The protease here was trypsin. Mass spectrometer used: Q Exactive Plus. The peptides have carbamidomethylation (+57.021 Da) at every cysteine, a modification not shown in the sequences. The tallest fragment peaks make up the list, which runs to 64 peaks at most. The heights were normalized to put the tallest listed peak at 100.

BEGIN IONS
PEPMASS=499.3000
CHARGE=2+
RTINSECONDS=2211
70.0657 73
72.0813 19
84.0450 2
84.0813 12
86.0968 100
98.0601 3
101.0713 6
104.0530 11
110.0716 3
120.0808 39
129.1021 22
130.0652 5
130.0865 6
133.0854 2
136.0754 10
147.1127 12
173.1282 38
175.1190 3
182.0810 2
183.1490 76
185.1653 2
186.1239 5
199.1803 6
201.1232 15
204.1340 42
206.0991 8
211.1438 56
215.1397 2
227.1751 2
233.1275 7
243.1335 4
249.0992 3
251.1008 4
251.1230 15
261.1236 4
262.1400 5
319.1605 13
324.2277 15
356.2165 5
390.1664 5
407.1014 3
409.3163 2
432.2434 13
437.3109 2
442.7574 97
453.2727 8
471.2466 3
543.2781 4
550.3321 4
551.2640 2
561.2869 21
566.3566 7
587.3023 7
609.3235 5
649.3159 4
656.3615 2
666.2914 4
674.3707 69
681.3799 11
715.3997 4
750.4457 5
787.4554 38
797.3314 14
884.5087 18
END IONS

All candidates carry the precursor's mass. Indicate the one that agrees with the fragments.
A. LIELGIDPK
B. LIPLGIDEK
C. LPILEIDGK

The answer is LPILEIDGK, option C. The b and y ion matches total 5 for A, 8 for B and 13 for C.

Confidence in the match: confident
Annotation:
Imm-P: 70.07
Imm-E-H2O: 84.05
Imm-K-NH3: 84.08
Imm-L/I: 86.10
y1-H2O+: 129.10
y1-NH3+: 130.09
y1+: 147.11
a2+: 183.15
y2-H2O+: 186.12
internal IL-CO: 199.18
y2+: 204.13
b2+: 211.14
internal LE-CO: 215.14
internal IL: 227.18
internal LE: 243.13
y3+: 319.16
b3+: 324.23
internal ILE: 356.22
a4+: 409.32
y4+: 432.24
b4+: 437.31
y8++: 442.76
internal PILE: 453.27
internal LEID: 471.25
y5-H2O+: 543.28
y5+: 561.29
b5+: 566.36
y6-H2O+: 656.36
y6+: 674.37
internal PILEID: 681.38
y7+: 787.46
y8+: 884.51